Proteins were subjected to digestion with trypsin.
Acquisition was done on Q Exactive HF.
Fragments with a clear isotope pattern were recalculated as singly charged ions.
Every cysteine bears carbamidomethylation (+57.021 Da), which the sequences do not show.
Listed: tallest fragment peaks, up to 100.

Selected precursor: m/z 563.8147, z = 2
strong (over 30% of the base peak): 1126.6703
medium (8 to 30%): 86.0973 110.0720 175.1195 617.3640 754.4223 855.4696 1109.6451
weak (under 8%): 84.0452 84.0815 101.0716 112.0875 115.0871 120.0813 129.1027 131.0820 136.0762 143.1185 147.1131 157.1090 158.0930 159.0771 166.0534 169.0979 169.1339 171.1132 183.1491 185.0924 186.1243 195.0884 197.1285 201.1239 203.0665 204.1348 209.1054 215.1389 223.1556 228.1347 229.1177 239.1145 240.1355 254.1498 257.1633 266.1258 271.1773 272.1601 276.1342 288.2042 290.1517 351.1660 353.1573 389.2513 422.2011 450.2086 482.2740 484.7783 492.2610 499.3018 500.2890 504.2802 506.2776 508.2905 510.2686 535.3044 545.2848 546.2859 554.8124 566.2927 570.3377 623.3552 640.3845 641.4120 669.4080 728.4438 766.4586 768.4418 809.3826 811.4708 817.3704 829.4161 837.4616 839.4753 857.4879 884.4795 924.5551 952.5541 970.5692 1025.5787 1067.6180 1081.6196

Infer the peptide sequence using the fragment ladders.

The precursor's neutral mass is 1125.615 Da, given m/z 563.8147 and charge 2+.

y ions, from the C-terminus, starting at water plus a proton (19.018):
y1 175.1195: +156.1017 = R
y2 288.2042: +113.0847 = L/I
y3 389.2513: +101.0471 = T
y4 504.2802: +115.0289 = D
y5 617.3640: +113.0838 = L/I
y6 754.4223: +137.0583 = H
y7 855.4696: +101.0473 = T
y9 1025.5787: +170.1091 = possibly A + V, or G + L/I
Last y ion to MH+: 101.04 = T

b series read N-terminus first; origin at a proton (1.007):
b2 159.0771: +158.0698 = possibly A + S, or G + T
b3 272.1601: +113.0830 = L/I
b5 510.2686: +238.1085 = possibly H + T
b6 623.3552: +113.0866 = L/I

Given the precursor mass, the b ion at 159.0771 and the y ion at 1025.5787 break bonds that are 57.03 apart: G

Matched peptide: TGLTHIDTLR. Calculated mass: 1125.614 Da. The mass differences alone cannot distinguish L from I.

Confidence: 99%
Fragment assignments:
86.0973	imm(L/I)
110.0720	imm(H)
112.0875	imm(R-NH3)
131.0820	a2
157.1090	y1-H2O
158.0930	y1-NH3
159.0771	b2
175.1195	y1
254.1498	b3-H2O
271.1773	y2-NH3
272.1601	b3
288.2042	y2
389.2513	y3
482.2740	a5
484.7783	y8^2
492.2610	b5-H2O
504.2802	y4
510.2686	b5
554.8124	precursor-H2O^2
617.3640	y5
623.3552	b6
754.4223	y6
837.4616	y7-H2O
855.4696	y7
1025.5787	y9